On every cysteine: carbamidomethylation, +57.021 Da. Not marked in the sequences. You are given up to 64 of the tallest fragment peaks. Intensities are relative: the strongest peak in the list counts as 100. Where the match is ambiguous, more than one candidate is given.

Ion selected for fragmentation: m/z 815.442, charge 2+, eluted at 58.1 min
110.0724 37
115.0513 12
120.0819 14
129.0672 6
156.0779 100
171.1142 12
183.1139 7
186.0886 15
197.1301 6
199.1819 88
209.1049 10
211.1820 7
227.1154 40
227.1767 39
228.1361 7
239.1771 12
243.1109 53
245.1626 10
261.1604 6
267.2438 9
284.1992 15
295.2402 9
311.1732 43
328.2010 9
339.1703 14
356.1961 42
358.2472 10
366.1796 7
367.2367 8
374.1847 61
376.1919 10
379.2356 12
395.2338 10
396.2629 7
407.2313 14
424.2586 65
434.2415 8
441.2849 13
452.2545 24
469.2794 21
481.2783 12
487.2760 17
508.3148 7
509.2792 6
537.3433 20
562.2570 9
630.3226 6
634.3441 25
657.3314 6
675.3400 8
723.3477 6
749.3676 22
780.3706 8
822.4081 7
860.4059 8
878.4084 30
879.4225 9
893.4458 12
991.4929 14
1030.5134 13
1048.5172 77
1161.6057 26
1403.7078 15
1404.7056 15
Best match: LLGGQLGLEDFIFAH
Confidence in the match: tentative
Other possibilities: LLGGQIGLEDFIFAH (tentative)
The I/L forms fit the peaks equally well.
Neutral mass: 1628.869 Da
Fragment assignments for the leading candidate: 110.0724 is imm H, 115.0513 is GG internal, 120.0819 is imm F, 156.0779 is y1, 171.1142 is LG internal, 186.0886 is GQ internal, 199.1819 is a2, 209.1049 is y2-H2O, 227.1154 is y2, 227.1767 is b2, 228.1361 is LGG internal, 243.1109 is GGQ internal, 261.1604 is FI internal, 284.1992 is b3, 356.1961 is LGGQ internal, 374.1847 is y3, 376.1919 is DFI internal, 441.2849 is a5, 452.2545 is b5-NH3, 469.2794 is b5, 634.3441 is y5, 749.3676 is y6, 860.4059 is y7-H2O, 878.4084 is y7, 991.4929 is y8, 1030.5134 is y9-H2O, 1048.5172 is y9, 1161.6057 is y10, 1403.7078 is y13, 1404.7056 is y13 13C

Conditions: The biological source of the sample is Homo sapiens. Fragmentation mode: HCD.